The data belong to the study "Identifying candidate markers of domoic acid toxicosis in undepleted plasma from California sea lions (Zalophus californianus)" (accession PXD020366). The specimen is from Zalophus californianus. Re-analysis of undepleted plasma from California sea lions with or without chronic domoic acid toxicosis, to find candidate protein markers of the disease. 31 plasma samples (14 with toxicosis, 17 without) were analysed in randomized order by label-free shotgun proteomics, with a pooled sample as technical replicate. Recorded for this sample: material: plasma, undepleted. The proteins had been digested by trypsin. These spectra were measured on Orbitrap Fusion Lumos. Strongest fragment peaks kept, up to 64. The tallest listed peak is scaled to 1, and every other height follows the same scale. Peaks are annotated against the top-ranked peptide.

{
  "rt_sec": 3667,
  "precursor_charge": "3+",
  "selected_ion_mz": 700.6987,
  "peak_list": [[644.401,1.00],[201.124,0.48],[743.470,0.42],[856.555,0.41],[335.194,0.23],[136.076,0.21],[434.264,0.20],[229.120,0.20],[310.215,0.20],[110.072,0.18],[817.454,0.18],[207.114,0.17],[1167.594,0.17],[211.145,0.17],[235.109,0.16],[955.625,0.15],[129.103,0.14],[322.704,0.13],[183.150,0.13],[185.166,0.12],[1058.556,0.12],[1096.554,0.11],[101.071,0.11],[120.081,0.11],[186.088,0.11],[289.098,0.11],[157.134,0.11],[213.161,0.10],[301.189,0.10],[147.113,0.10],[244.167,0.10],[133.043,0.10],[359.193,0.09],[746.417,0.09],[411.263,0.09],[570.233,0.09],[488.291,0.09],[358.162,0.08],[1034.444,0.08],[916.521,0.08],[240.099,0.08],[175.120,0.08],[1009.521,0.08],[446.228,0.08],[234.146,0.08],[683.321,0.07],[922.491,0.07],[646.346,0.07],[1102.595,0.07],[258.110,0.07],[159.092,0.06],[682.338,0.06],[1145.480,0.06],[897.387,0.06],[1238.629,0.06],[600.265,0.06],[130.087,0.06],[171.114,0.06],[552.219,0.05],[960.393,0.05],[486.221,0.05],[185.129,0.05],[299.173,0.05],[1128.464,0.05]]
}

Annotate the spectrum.
101.071 is Q immonium | 129.103 is y1-H2O | 130.087 is y1-NH3 | 147.113 is y1 | 183.150 is int. PI-CO | 185.166 is int. VI-CO | 186.088 is int. GQ | 201.124 is a2 | 211.145 is int. PI | 213.161 is int. VI | 229.120 is b2 | 234.146 is y2 | 240.099 is int. EQ-H2O | 258.110 is int. EQ | 310.215 is int. IVP | 322.704 is y6²⁺ | 335.194 is y3 | 358.162 is b3 | 411.263 is int. PIVT | 434.264 is y4 | 486.221 is b4 | 600.265 is b5 | 644.401 is y6 | 743.470 is y7 | 856.555 is y8 | 955.625 is y9 | 960.393 is b9 | 1145.480 is b11

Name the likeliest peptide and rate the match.
DLEQNTDGSGQVIVPIVTSK
Chance of being right: 99%

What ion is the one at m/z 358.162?
Assignment for m/z 358.162: b3, i.e. the first 3 residues (DLE), charge 1+.